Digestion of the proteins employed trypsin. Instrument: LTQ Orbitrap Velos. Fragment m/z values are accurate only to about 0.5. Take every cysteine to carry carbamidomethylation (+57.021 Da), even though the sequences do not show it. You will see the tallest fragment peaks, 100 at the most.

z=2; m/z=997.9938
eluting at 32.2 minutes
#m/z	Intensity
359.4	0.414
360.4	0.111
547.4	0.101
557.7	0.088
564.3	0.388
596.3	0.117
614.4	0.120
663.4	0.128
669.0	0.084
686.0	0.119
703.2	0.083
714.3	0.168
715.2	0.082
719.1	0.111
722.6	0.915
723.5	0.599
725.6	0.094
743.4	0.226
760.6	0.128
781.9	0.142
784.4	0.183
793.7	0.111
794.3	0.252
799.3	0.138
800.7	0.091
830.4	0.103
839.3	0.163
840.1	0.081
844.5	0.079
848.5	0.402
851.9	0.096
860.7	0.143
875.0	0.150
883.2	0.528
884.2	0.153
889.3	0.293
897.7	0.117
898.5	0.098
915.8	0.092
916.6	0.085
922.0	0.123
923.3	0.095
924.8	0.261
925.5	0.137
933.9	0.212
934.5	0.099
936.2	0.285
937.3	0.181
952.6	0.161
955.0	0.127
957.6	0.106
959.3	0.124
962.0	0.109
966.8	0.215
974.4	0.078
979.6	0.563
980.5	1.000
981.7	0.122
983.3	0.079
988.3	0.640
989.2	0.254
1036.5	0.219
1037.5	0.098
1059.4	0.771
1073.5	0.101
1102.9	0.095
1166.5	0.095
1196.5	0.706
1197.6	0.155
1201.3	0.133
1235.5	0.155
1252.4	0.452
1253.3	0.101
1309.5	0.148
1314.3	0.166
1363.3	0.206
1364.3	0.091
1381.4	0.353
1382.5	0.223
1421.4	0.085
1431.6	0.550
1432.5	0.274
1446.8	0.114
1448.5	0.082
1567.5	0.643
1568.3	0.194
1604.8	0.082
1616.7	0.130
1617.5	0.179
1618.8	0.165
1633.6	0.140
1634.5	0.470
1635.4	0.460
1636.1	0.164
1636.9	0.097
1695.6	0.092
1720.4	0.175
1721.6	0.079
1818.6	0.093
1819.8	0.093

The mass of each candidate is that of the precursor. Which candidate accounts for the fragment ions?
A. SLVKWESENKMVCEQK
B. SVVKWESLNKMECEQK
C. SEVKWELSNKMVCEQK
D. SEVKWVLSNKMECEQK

A.

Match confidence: confident
Annotation: y(4) = 564.3 | b(5)-18 = 596.3 | y(12)(2+) = 784.4 | y(6) = 794.3 | b(7) = 830.4 | y(13)(2+) = 848.5 | b(8) = 959.3 | y(8) = 1036.5 | y(8) isotope = 1037.5 | b(10) = 1201.3 | y(10) = 1252.4 | y(10) isotope = 1253.3 | y(11) = 1381.4 | y(11) isotope = 1382.5 | b(12) = 1431.6 | b(12) isotope = 1432.5 | y(12) = 1567.5 | y(12) isotope = 1568.3 | y(13) = 1695.6